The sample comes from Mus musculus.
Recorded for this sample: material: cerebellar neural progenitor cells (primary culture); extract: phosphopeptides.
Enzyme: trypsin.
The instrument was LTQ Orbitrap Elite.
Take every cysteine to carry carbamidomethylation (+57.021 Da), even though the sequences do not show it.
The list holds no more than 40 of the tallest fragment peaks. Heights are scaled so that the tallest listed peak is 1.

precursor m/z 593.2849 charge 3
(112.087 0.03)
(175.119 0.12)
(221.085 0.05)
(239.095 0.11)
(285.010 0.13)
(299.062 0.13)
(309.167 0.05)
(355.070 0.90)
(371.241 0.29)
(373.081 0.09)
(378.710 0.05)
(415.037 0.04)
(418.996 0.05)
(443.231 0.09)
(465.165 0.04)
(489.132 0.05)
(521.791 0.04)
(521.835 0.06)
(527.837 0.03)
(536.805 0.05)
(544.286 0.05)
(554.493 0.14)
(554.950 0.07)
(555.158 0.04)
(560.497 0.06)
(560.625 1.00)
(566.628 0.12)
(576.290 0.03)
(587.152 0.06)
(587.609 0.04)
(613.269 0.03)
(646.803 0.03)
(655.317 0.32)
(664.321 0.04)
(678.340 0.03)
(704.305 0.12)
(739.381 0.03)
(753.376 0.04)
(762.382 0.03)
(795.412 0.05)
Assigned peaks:
| m/z | ion |
|---|---|
| 175.119 | y1 |
| 371.241 | y3 |
| 378.710 | y6++ |
| 443.231 | y7++ |
| 678.340 | y11++ |
| 704.305 | b11++ |
| 739.381 | y6-NH3 |
| 762.382 | y13-H3PO4++ |
| 795.412 | b7-H3PO4 |
| 655.317 | b11-H3PO4++ |
| 753.376 | b13-H3PO4++ |
| 560.625 | parent-H3PO4+++ |
| 587.609 | parent-NH3+++ |
| 112.087 | imm R-NH3 |
Peptide call: RVS(+79.97)NIQDENRDPVR, 99%
Molecular formula: C68H117N26O28P
Precursor error: +3.4 ppm
Intensity explained: 47%
Protein: Inner centromere protein (Incenp, Q9WU62)
Residues: 70-83
Order not shown by the fragments: R1-S3, N4-D7, N9-D11, P12-V13